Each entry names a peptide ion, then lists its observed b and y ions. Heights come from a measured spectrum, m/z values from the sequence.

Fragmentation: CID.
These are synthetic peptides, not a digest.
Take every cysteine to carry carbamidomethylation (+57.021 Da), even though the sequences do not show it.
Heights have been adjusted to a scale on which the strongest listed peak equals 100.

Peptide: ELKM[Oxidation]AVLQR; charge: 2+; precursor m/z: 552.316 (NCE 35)
picco 175.119 int. 21.0 "y(1)"
picco 243.134 int. 4.0 "b(2)"
picco 258.169 int. 2.0 "y(4)²⁺"
picco 259.636 int. 1.0 "b(4)²⁺"
picco 303.178 int. 14.0 "y(2)"
picco 367.205 int. 3.0 "y(6)²⁺"
picco 371.229 int. 9.0 "b(3)"
picco 401.231 int. 4.0 "b(7)²⁺"
picco 416.262 int. 33.0 "y(3)"
picco 431.252 int. 70.0 "y(7)²⁺"
picco 465.260 int. 4.0 "b(8)²⁺"
picco 487.794 int. 100.0 "y(8)²⁺"
picco 515.330 int. 17.0 "y(4)"
picco 518.264 int. 8.0 "b(4)"
picco 586.367 int. 32.0 "y(5)"
picco 589.301 int. 3.0 "b(5)"
picco 688.370 int. 7.0 "b(6)"
picco 733.403 int. 50.0 "y(6)"
picco 801.454 int. 6.0 "b(7)"
picco 861.497 int. 41.0 "y(7)"
picco 929.512 int. 23.0 "b(8)"
picco 974.582 int. 5.0 "y(8)"

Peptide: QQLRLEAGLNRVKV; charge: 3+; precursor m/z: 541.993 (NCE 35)
picco 246.181 int. 7.7 "y(2)"
picco 257.124 int. 3.8 "b(2)"
picco 308.200 int. 3.8 "y(5)²⁺"
picco 345.250 int. 3.8 "y(3)"
picco 364.742 int. 5.8 "y(6)²⁺"
picco 370.208 int. 5.8 "b(3)"
picco 384.722 int. 5.8 "b(6)²⁺"
picco 393.253 int. 11.5 "y(7)²⁺"
picco 420.240 int. 5.8 "b(7)²⁺"
picco 428.772 int. 57.7 "y(8)²⁺"
picco 448.751 int. 7.7 "b(8)²⁺"
picco 493.293 int. 17.3 "y(9)²⁺"
picco 501.351 int. 5.8 "y(4)"
picco 505.293 int. 7.7 "b(9)²⁺"
picco 526.310 int. 9.6 "b(4)"
picco 549.835 int. 1.9 "y(10)²⁺"
picco 615.394 int. 28.8 "y(5)"
picco 627.886 int. 17.3 "y(11)²⁺"
picco 639.394 int. 3.8 "b(5)"
picco 640.365 int. 15.4 "b(11)²⁺"
picco 684.428 int. 48.1 "y(12)²⁺"
picco 689.899 int. 28.8 "b(12)²⁺"
picco 728.478 int. 15.4 "y(6)"
picco 748.457 int. 7.7 "y(13)²⁺"
picco 753.947 int. 100.0 "b(13)²⁺"
picco 768.436 int. 13.5 "b(6)"
picco 785.499 int. 19.2 "y(7)"
picco 839.473 int. 3.8 "b(7)"
picco 856.536 int. 15.4 "y(8)"
picco 896.495 int. 1.9 "b(8)"

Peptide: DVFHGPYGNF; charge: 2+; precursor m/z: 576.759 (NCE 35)
picco 166.086 int. 9.0 "y(1)"
picco 215.103 int. 13.0 "b(2)"
picco 280.129 int. 7.0 "y(2)"
picco 337.151 int. 22.0 "y(3)"
picco 362.171 int. 2.0 "b(3)"
picco 408.687 int. 2.0 "b(7)²⁺"
picco 437.198 int. 6.0 "b(8)²⁺"
picco 469.711 int. 17.0 "y(8)²⁺"
picco 494.220 int. 100.0 "b(9)²⁺"
picco 499.230 int. 10.0 "b(4)"
picco 500.214 int. 7.0 "y(4)"
picco 519.246 int. 9.0 "y(9)²⁺"
picco 556.251 int. 9.0 "b(5)"
picco 597.267 int. 4.0 "y(5)"
picco 653.304 int. 6.0 "b(6)"
picco 654.288 int. 10.0 "y(6)"
picco 791.347 int. 8.0 "y(7)"
picco 816.367 int. 72.0 "b(7)"
picco 873.389 int. 24.0 "b(8)"
picco 938.416 int. 34.0 "y(8)"
picco 987.432 int. 65.0 "b(9)"
picco 1037.484 int. 3.0 "y(9)"

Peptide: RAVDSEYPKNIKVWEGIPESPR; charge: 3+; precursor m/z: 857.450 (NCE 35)
picco 272.172 int. 2.0 "y(2)"
picco 327.214 int. 2.0 "b(3)"
picco 359.204 int. 11.0 "y(3)"
picco 442.241 int. 33.0 "b(4)"
picco 488.246 int. 1.0 "y(4)"
picco 523.767 int. 2.0 "b(9)²⁺"
picco 529.273 int. 2.0 "b(5)"
picco 580.788 int. 6.0 "b(10)²⁺"
picco 585.299 int. 67.0 "y(5)"
picco 637.330 int. 13.0 "b(11)²⁺"
picco 649.349 int. 8.0 "y(11)²⁺"
picco 658.315 int. 22.0 "b(6)"
picco 698.383 int. 7.0 "y(6)"
picco 701.378 int. 17.0 "b(12)²⁺"
picco 705.891 int. 3.0 "y(12)²⁺"
picco 750.912 int. 49.0 "b(13)²⁺"
picco 755.405 int. 59.0 "y(7)"
picco 762.912 int. 7.0 "y(13)²⁺"
picco 821.379 int. 63.0 "b(7)"
picco 826.960 int. 5.0 "y(14)²⁺"
picco 843.952 int. 4.0 "b(14)²⁺"
picco 875.486 int. 8.0 "y(15)²⁺"
picco 884.447 int. 28.0 "y(8)"
picco 908.473 int. 56.0 "b(15)²⁺"
picco 918.432 int. 3.0 "b(8)"
picco 936.984 int. 8.0 "b(16)²⁺"
picco 957.018 int. 16.0 "y(16)²⁺"
picco 993.526 int. 100.0 "b(17)²⁺"
picco 1042.052 int. 3.0 "b(18)²⁺"
picco 1046.526 int. 16.0 "b(9)"
picco 1065.055 int. 46.0 "y(18)²⁺"
picco 1070.526 int. 81.0 "y(9)"
picco 1106.573 int. 22.0 "b(19)²⁺"
picco 1122.568 int. 2.0 "y(19)²⁺"
picco 1150.089 int. 3.0 "b(20)²⁺"
picco 1160.569 int. 5.0 "b(10)"
picco 1169.595 int. 50.0 "y(10)"
picco 1198.616 int. 1.0 "b(21)²⁺"
picco 1207.621 int. 4.0 "y(21)²⁺"
picco 1273.654 int. 8.0 "b(11)"
picco 1297.690 int. 16.0 "y(11)"
picco 1401.749 int. 2.0 "b(12)"
picco 1410.774 int. 4.0 "y(12)"
picco 1524.817 int. 2.0 "y(13)"

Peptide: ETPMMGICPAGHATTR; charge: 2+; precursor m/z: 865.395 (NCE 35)
picco 377.214 int. 2.0 "y(3)"
picco 405.714 int. 2.0 "y(8)²⁺"
picco 448.251 int. 6.0 "y(4)"
picco 459.191 int. 1.0 "b(4)"
picco 485.730 int. 2.0 "y(9)²⁺"
picco 570.783 int. 3.0 "y(11)²⁺"
picco 585.310 int. 5.0 "y(5)"
picco 590.231 int. 4.0 "b(5)"
picco 636.303 int. 9.0 "y(12)²⁺"
picco 642.332 int. 6.0 "y(6)"
picco 647.253 int. 2.0 "b(6)"
picco 677.291 int. 1.0 "b(13)²⁺"
picco 701.823 int. 3.0 "y(13)²⁺"
picco 713.369 int. 2.0 "y(7)"
picco 727.815 int. 1.0 "b(14)²⁺"
picco 750.349 int. 100.0 "y(14)²⁺"
picco 760.337 int. 9.0 "b(7)"
picco 778.339 int. 12.0 "b(15)²⁺"
picco 800.873 int. 36.0 "y(15)²⁺"
picco 810.422 int. 37.0 "y(8)"
picco 920.367 int. 7.0 "b(8)"
picco 970.452 int. 42.0 "y(9)"
picco 1083.536 int. 6.0 "y(10)"
picco 1088.457 int. 2.0 "b(10)"
picco 1140.558 int. 32.0 "y(11)"
picco 1271.598 int. 8.0 "y(12)"
picco 1282.538 int. 3.0 "b(12)"
picco 1353.575 int. 4.0 "b(13)"
picco 1402.639 int. 1.0 "y(13)"
picco 1454.623 int. 1.0 "b(14)"
picco 1499.692 int. 2.0 "y(14)"
picco 1555.670 int. 2.0 "b(15)"